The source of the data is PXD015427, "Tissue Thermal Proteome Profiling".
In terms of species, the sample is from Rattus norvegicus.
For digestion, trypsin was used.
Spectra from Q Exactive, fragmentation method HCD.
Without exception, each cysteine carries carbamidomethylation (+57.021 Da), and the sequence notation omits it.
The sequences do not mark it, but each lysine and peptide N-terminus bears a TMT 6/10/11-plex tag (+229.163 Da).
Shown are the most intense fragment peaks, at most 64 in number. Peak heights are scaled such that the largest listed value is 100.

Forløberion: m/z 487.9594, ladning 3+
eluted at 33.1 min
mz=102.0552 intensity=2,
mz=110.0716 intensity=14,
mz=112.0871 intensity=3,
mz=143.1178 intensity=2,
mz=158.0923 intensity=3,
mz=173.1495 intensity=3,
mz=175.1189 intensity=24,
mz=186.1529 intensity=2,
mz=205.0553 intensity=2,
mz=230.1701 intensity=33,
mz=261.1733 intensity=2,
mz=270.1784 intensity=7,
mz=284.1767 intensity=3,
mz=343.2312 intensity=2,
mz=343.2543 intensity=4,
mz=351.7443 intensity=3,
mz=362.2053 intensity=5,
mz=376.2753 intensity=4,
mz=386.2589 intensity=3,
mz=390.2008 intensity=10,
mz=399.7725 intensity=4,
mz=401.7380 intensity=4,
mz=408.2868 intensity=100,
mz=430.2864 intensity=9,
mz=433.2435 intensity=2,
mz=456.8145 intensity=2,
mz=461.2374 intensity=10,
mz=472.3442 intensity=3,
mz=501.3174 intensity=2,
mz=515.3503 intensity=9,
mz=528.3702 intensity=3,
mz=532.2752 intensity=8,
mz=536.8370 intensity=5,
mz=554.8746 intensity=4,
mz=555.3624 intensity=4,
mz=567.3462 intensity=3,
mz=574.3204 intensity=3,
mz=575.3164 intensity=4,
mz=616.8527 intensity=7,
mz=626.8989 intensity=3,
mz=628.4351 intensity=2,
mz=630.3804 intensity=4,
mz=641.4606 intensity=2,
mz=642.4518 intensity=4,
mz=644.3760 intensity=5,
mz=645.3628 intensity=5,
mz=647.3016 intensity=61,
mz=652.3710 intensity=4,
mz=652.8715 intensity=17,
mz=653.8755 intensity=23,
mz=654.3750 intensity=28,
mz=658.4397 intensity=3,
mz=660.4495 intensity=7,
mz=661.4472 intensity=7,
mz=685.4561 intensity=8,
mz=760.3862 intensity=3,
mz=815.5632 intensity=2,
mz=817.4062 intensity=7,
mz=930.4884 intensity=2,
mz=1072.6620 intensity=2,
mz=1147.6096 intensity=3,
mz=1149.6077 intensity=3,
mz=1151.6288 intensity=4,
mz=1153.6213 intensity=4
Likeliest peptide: CAADLGLKR - firm, 99%
Molecular formula: C57[13C]8H114N16[15N]2O17S; Theoretical neutral mass: 1460.8539 Da; Explained intensity: 60%; Backbone bonds with an ion: 8 of 8; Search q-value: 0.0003; Source protein: Adenosine 5'-monophosphoramidase HINT1 (Hint1, P62959); Taxon: Rattus norvegicus; Neutral mass: 1460.856 Da; Order taken from the database: none
Peaks accounted for: 408.29 [y5²⁺]; 647.30 [b4]; 230.17 [cleaved tag]; 175.12 [y1]; 461.24 [b2]; 390.20 [b1]; 515.35 [y2-NH3]; 685.46 [y4-NH3]; 532.28 [b3]; 817.41 [b6]; 536.84 [y8²⁺]; 644.38 [b8²⁺]; 362.21 [a1]; 399.77 [y5-NH3²⁺]; 528.37 [int GLK]; 112.09 [imm. R-NH3]; 351.74 [y4²⁺]; 158.09 [y1-NH3]; 760.39 [b5]; 343.23 [y4-NH3²⁺]; 1072.66 [y8]; 628.44 [y3-NH3]; 815.56 [y5]; 433.24 [a2]; 930.49 [b7]; 501.32 [y7²⁺]